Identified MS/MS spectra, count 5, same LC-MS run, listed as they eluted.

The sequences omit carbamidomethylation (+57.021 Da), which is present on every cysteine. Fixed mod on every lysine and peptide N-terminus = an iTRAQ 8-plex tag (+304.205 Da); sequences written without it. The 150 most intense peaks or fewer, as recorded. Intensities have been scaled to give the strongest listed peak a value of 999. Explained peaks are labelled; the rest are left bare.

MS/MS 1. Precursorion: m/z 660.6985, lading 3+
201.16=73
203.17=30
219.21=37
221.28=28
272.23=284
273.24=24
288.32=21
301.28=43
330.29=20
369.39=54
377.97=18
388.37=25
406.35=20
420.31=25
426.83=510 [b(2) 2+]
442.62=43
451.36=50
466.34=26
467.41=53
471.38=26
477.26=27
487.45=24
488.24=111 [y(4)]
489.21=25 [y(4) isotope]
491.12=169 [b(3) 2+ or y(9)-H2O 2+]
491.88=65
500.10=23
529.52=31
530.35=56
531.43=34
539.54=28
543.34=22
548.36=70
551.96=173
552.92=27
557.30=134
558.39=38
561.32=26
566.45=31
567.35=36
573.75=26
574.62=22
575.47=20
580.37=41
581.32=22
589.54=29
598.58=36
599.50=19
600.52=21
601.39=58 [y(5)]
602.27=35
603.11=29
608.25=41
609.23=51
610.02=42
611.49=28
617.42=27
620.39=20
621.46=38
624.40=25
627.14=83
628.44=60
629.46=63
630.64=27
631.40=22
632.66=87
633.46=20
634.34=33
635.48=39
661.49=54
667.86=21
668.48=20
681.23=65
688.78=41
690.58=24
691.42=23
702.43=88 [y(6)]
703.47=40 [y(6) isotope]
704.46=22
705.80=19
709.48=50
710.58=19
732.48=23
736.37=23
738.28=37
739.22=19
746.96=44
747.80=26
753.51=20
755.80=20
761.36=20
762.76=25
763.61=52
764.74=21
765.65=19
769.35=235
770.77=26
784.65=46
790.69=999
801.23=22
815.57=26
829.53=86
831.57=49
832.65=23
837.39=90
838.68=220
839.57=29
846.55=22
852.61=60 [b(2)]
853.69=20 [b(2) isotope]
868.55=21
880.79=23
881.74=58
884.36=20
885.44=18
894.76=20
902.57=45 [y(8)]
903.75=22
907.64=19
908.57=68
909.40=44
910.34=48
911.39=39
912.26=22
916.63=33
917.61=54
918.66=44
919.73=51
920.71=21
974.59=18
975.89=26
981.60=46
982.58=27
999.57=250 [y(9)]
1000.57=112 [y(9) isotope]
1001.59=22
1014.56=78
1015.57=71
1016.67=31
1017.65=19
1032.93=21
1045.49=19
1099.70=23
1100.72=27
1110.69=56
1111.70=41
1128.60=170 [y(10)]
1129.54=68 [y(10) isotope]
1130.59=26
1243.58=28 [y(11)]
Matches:
  KDEPAETLPSER 99%
Bonds covered: 7 of 11 | From protein: E3 ubiquitin-protein ligase RAD18 (Rad18, A0JPN0) | Order not fixed by the main ion series: A5-E6, P9-R12

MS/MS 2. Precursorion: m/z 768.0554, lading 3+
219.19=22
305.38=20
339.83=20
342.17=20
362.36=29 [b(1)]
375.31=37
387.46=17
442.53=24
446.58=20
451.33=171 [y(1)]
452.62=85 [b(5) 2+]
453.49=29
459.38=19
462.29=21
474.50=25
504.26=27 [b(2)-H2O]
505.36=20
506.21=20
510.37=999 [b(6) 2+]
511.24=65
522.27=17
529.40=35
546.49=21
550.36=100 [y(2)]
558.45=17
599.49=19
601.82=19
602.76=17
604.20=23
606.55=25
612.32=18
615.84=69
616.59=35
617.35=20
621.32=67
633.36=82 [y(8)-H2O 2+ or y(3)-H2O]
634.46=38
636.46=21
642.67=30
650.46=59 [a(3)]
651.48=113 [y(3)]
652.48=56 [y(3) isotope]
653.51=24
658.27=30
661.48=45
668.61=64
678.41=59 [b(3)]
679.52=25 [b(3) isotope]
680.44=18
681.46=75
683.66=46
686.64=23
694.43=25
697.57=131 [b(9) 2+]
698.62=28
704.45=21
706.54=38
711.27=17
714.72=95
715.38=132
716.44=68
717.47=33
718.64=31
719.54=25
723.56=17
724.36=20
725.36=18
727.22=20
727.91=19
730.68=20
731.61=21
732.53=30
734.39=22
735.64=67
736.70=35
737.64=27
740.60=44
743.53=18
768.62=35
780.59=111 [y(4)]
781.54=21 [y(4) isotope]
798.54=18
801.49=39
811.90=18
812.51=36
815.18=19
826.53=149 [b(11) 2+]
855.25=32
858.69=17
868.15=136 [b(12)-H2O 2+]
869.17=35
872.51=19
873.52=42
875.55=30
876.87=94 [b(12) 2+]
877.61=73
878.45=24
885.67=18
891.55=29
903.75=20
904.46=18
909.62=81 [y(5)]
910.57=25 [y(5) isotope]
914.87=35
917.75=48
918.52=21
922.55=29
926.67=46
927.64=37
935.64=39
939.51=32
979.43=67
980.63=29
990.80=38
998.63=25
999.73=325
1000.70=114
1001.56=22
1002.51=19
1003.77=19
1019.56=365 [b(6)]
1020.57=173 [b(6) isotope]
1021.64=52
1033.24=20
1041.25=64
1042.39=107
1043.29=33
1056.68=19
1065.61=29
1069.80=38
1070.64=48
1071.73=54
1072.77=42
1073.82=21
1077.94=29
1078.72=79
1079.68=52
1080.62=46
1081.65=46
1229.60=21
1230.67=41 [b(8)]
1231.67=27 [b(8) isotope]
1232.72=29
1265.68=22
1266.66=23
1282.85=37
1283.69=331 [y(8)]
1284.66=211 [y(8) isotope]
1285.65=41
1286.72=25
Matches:
  GCRPEDPNYEETVK 99%
Bonds covered: 10 of 13 | From protein: TNF receptor-associated factor 6 (Traf6, B5DF45) | Order not fixed by the main ion series: C2-R3, P4-E5, P7-N8

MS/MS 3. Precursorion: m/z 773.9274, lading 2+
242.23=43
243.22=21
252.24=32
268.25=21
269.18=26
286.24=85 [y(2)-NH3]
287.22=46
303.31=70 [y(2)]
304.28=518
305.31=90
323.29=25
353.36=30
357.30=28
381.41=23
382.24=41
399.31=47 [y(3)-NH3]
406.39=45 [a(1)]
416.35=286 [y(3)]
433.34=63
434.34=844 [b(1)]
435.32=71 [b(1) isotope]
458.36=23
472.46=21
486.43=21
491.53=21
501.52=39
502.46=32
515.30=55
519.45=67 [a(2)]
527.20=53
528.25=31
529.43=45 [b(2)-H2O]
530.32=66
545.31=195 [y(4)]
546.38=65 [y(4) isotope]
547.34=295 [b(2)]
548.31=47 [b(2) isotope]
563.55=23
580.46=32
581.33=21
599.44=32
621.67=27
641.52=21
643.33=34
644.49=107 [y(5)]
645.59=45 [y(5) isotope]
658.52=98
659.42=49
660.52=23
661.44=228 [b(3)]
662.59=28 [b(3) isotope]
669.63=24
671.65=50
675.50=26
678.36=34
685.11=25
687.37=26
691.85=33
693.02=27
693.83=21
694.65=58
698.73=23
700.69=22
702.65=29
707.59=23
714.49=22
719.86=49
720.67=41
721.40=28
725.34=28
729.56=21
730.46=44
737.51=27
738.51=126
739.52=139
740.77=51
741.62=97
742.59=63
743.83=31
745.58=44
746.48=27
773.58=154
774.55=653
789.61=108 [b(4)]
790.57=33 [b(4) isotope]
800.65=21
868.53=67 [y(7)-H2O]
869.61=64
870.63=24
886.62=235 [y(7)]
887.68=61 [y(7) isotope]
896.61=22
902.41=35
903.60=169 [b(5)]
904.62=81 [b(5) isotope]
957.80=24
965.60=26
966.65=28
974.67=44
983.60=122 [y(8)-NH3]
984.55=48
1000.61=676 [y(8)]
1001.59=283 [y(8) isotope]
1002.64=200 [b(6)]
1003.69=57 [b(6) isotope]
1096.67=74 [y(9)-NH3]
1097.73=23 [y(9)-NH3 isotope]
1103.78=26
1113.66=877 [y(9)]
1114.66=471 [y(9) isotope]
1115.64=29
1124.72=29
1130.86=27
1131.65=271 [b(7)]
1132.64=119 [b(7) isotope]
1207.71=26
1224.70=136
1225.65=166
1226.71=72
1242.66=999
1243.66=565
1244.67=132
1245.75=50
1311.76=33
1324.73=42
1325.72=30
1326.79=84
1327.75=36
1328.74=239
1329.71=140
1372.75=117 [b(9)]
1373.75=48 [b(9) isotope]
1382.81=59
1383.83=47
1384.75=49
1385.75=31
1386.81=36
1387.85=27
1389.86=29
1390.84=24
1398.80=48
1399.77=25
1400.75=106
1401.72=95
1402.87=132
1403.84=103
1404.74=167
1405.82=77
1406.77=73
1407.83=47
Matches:
  EINQNVEIQR 99%
Bonds covered: 9 of 9 | From protein: Bicaudal D homolog 2 (Drosophila) (Bicd2, Q496Z1) | Order not fixed by the main ion series: none

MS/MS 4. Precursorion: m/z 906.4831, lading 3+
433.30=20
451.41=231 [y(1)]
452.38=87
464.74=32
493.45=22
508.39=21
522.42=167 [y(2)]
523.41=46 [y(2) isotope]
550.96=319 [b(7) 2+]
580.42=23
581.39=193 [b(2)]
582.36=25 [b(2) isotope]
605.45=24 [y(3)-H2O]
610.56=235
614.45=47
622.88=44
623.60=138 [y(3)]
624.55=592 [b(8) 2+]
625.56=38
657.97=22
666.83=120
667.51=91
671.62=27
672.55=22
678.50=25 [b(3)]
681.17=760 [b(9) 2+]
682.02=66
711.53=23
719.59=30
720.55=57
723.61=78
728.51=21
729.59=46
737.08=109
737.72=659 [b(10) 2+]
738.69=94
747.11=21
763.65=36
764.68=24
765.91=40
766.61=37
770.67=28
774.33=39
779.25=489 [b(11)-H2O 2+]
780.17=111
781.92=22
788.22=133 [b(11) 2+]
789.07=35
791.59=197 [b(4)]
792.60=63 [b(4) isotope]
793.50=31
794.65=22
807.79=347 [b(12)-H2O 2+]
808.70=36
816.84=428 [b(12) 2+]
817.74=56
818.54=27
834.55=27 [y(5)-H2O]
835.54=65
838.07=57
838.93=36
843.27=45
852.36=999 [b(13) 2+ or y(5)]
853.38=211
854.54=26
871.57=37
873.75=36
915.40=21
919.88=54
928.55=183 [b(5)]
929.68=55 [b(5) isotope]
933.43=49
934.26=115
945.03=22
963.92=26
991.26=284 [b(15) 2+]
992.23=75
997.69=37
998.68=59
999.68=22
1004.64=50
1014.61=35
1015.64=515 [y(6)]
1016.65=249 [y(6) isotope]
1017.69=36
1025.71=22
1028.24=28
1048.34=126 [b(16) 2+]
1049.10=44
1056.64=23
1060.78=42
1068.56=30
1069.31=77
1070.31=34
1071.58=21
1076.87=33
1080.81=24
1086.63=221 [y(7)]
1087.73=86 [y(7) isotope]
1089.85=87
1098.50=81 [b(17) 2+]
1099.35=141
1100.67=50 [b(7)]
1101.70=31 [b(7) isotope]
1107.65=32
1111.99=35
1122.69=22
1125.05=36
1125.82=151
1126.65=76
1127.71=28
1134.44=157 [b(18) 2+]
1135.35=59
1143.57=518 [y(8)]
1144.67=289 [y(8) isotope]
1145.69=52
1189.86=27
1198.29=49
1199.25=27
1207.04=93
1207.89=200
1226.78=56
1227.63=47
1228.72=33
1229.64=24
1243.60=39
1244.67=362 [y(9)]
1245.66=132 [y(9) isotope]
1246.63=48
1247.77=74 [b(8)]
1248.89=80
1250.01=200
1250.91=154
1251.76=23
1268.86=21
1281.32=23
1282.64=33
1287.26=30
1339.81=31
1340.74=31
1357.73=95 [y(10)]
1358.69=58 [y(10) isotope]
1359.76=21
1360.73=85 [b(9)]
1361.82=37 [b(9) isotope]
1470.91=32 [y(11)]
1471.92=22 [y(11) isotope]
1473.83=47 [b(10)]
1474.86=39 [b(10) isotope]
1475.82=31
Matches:
  FEPIHGDFLLTGAYDNTAK 99%
Bonds covered: 15 of 18 | From protein: U4/U6 small nuclear ribonucleoprotein Prp4 (Prpf4, D4A7J8) | Order not fixed by the main ion series: F1-E2, G6-D7, Y14-D15

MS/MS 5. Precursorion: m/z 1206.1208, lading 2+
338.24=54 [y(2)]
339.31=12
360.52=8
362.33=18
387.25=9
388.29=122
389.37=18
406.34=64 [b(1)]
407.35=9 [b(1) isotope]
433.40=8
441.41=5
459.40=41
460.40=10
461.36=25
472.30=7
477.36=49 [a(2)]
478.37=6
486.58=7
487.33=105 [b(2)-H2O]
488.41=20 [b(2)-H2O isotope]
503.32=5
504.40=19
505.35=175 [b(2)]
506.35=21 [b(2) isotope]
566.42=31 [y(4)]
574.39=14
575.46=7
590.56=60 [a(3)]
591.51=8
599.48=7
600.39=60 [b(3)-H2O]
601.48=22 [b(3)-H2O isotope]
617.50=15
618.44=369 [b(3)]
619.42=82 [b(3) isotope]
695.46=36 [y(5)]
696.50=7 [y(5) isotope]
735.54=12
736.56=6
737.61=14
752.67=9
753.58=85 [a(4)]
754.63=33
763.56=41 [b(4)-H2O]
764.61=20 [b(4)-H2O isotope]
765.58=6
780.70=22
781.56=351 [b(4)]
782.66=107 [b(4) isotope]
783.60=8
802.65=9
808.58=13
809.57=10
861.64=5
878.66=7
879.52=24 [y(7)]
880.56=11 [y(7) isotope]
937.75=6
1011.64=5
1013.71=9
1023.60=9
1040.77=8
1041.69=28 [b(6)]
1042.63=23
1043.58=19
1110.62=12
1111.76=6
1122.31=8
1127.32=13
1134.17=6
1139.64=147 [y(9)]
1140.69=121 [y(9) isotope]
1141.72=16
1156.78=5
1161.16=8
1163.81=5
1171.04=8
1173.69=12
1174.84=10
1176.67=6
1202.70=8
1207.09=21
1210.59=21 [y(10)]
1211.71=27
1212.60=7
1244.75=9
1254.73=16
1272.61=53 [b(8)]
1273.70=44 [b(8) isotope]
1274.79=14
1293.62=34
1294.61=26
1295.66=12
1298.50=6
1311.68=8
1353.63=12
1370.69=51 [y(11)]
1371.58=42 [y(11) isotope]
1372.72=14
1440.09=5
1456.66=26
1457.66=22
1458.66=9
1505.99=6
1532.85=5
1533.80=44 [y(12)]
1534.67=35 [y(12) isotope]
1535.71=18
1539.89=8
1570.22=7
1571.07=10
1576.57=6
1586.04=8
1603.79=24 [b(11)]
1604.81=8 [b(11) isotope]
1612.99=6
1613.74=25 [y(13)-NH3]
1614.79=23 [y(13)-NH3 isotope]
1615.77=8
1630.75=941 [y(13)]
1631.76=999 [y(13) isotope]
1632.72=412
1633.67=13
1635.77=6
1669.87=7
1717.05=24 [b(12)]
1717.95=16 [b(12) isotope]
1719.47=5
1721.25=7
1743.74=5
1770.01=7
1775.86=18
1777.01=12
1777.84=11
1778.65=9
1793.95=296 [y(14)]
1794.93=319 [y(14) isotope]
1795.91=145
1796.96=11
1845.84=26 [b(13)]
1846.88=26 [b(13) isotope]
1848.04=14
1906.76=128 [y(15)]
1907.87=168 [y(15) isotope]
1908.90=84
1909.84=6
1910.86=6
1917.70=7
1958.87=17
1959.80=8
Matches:
  TVLYPYCAPYALELDYR 90%
Bonds covered: 13 of 16 | From protein: 2',5'-phosphodiesterase 12 (Pde12, Q6AXQ5) | Order not fixed by the main ion series: P9-Y10, L14-D15, Y16-R17

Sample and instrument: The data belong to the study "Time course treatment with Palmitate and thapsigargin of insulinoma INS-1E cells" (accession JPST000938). organism=Rattus rattus. Recorded for this sample: material: INS-1E insulinoma cells; strain: INS-1E. The digestion used trypsin. Acquisition details: instrument LTQ Orbitrap Velos, fragmentation CID. MS2 resolution: low (0.5 m/z tolerance).